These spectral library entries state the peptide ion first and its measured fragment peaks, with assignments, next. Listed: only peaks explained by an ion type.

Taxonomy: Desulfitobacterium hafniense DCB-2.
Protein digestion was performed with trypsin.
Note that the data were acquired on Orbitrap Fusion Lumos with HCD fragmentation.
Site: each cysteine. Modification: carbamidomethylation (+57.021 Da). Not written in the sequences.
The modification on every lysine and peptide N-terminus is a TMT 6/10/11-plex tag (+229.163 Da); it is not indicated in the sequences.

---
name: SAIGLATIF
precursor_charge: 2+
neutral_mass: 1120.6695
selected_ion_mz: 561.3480
mz_values: [120.08, 166.09, 230.17, 279.17, 317.21, 388.24, 473.33, 501.33, 558.35, 643.44, 671.44, 742.47, 825.51, 843.52]
intensity_values: [118, 63, 120, 69, 126, 280, 82, 249, 999, 116, 814, 455, 515, 184]
label: ["imm. F", "y1", "cleaved tag", "y2", "b1", "b2", "a3", "b3", "b4", "a5", "b5", "b6", "b7-H2O", "b7"]
Certainty: 99%

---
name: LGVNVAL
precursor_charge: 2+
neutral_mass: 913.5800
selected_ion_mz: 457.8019
mz_values: [132.10, 171.11, 203.14, 230.17, 315.26, 343.26, 400.28, 471.35, 499.35, 585.40, 613.39, 684.47, 712.46, 783.50]
intensity_values: [112, 12, 96, 94, 58, 80, 257, 89, 347, 126, 999, 117, 92, 18]
label: ["y1", "VA internal", "y2", "cleaved tag", "a1", "b1", "b2", "a3", "b3", "a4", "b4", "a5", "b5", "b6"]
Certainty: 98%

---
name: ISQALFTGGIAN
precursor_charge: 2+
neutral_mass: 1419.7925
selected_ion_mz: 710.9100
mz_values: [120.08, 133.06, 143.12, 159.08, 171.11, 185.13, 187.07, 204.10, 216.10, 228.14, 230.17, 231.11, 249.13, 315.26, 343.26, 363.17, 430.29, 530.36, 540.34, 558.35, 601.39, 629.39, 714.48, 742.47, 861.55, 889.54, 990.59, 1029.60, 1047.61, 1076.64, 1104.63]
intensity_values: [440, 216, 75, 66, 62, 30, 142, 122, 100, 43, 191, 49, 36, 92, 163, 65, 106, 60, 50, 289, 97, 872, 95, 999, 95, 353, 136, 53, 196, 98, 656]
label: ["imm. F", "y1", "GI-CO internal", "TG internal", "GI internal", "AL internal", "y2-NH3", "y2", "SQ internal", "GGI internal", "cleaved tag", "FT-H2O internal", "FT internal", "a1", "b1", "FTGG internal", "b2", "a3", "b3-H2O", "b3", "a4", "b4", "a5", "b5", "a6", "b6", "b7", "b8-H2O", "b8", "a9", "b9"]
Certainty: 99%

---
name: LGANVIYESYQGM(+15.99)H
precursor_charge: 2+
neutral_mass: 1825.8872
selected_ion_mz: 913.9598
mz_values: [101.07, 110.07, 136.08, 156.08, 230.17, 239.12, 296.14, 315.26, 400.28, 585.36, 656.44, 684.43, 797.52, 960.58, 1089.63, 1158.65]
intensity_values: [80, 580, 340, 993, 858, 239, 123, 148, 165, 715, 294, 999, 642, 351, 292, 221]
label: ["imm. Q", "imm. H", "imm. Y", "y1", "cleaved tag", "y2-CH4SO", "y3-CH4SO", "a1", "b2", "b4", "a5", "b5", "b6", "b7", "b8", "b9-H2O"]
Certainty: 99%